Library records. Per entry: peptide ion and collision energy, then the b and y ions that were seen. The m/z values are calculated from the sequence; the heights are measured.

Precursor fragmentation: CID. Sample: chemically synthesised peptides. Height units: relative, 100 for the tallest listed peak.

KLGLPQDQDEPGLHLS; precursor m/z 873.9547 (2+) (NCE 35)
356.193		8 (y3)
412.292		14 (b4)
469.277		2 (y4)
526.298		1 (y5)
611.309		1 (b11(2+))
623.351		53 (y6)
637.403		2 (b6)
668.312		17 (y12(2+))
696.362		1 (b13(2+))
724.854		2 (y13(2+))
752.394		47 (y7)
753.365		10 (y14(2+))
764.891		93 (b14(2+))
809.907		10 (y15(2+))
821.433		100 (b15(2+))
880.489		1 (b8)
995.516		57 (b9)
1110.506		4 (y10)
1124.558		55 (b10)
1221.611		2 (b11)
1278.632		5 (b12)
1335.618		49 (y12)
1391.717		32 (b13)
1448.702		2 (y13)
1505.723		4 (y14)

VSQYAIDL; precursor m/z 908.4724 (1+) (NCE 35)
315.166		1 (b3)
431.250		2 (y4)
478.230		7 (b4)
549.267		27 (b5)
594.313		7 (y5)
662.351		100 (b6)
722.372		6 (y6)
777.378		56 (b7)

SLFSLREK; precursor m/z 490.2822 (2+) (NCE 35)
147.113		1 (y1)
201.123		17 (b2)
276.155		2 (y2)
316.690		2 (y5(2+))
348.192		4 (b3)
390.224		100 (y6(2+))
417.229		3 (b7(2+))
432.257		8 (y3)
435.224		3 (b4)
446.766		12 (y7(2+))
545.341		12 (y4)
632.373		66 (y5)
704.409		5 (b6)
779.441		62 (y6)
833.452		8 (b7)

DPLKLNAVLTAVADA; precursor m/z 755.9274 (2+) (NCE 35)
276.119		4 (y3)
326.171		5 (b3)
375.187		8 (y4)
426.253		1 (b8(2+))
446.225		6 (y5)
454.266		11 (b4)
482.795		2 (b9(2+))
533.319		6 (b10(2+))
547.272		19 (y6)
567.350		6 (b5)
568.837		39 (b11(2+))
618.372		57 (b12(2+))
649.888		6 (y13(2+))
653.890		32 (b13(2+))
660.356		42 (y7)
681.393		12 (b6)
698.414		12 (y14(2+))
711.404		100 (b14(2+))
830.462		5 (y9)
851.499		58 (b8)
944.505		4 (y10)
964.583		39 (b9)
1057.589		4 (y11)
1065.630		20 (b10)
1136.667		24 (b11)
1185.684		3 (y12)
1235.736		16 (b12)
1306.773		3 (b13)

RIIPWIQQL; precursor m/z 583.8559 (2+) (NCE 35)
383.277		100 (b3)
518.309		33 (b8(2+))
779.493		33 (b6)
784.435		83 (y6)
907.551		17 (b7)

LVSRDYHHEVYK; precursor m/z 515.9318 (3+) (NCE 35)
147.113		1 (y1)
213.160		2 (b2)
310.176		6 (y2)
338.177		22 (y5(2+))
406.706		10 (y6(2+))
409.245		7 (y3)
436.225		9 (b7(2+))
456.293		1 (b4)
488.238		91 (y7(2+))
504.754		17 (b8(2+))
538.287		8 (y4)
569.275		36 (b9(2+))
571.320		100 (b5)
618.810		47 (b10(2+))
667.318		50 (y10(2+))
675.346		33 (y5)
700.341		41 (b11(2+))
716.852		14 (y11(2+))
734.383		5 (b6)
812.405		2 (y6)
871.442		19 (b7)

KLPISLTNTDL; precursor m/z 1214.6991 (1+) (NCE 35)
452.323		3 (b4)
539.355		3 (b5)
563.267		4 (y5)
652.439		11 (b6)
676.351		3 (y6)
753.487		13 (b7)
763.383		6 (y7)
867.530		16 (b8)
876.467		2 (y8)
968.578		27 (b9)
973.520		97 (y9)
1083.604		100 (b10)
1086.604		19 (y10)

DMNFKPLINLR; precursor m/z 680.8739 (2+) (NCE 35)
247.075		5 (b2)
361.118		13 (b3)
402.246		3 (y3)
427.285		2 (y7(2+))
480.255		6 (b8(2+))
500.819		1 (y8(2+))
508.186		12 (b4)
515.330		2 (y4)
557.840		12 (y9(2+))
623.360		31 (y10(2+))
628.414		2 (y5)
725.467		100 (y6)
853.562		19 (y7)
959.502		1 (b8)
1000.630		6 (y8)
1114.673		2 (y9)

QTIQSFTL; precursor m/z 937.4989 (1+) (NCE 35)
343.198		11 (b3)
380.218		2 (y3)
467.250		5 (y4)
471.256		40 (b4)
558.288		35 (b5)
595.309		63 (y5)
705.357		85 (b6)
708.393		40 (y6)
806.404		100 (b7)

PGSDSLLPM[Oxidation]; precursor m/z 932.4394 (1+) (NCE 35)
263.106		1 (y2)
357.140		25 (b4)
376.190		3 (y3)
444.173		3 (b5)
557.257		7 (b6)
576.306		1 (y5)
670.341		100 (b7)
767.393		7 (b8)

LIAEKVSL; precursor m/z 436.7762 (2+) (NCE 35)
219.134		2 (y2)
227.175		28 (b2)
298.213		3 (b3)
371.229		1 (b7(2+))
380.234		2 (y7(2+))
427.255		5 (b4)
446.297		2 (y4)
575.340		5 (y5)
646.377		100 (y6)
654.419		3 (b6)
741.451		3 (b7)
759.461		2 (y7)

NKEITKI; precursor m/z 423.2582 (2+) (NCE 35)
132.102		23 (y1)
243.145		31 (b2)
260.197		18 (y2)
357.711		67 (b6(2+))
361.245		23 (y3)
366.237		100 (y6(2+))
372.188		28 (b3)
474.329		36 (y4)
485.272		23 (b4)
586.320		46 (b5)
603.371		87 (y5)
714.414		79 (b6)
731.466		18 (y6)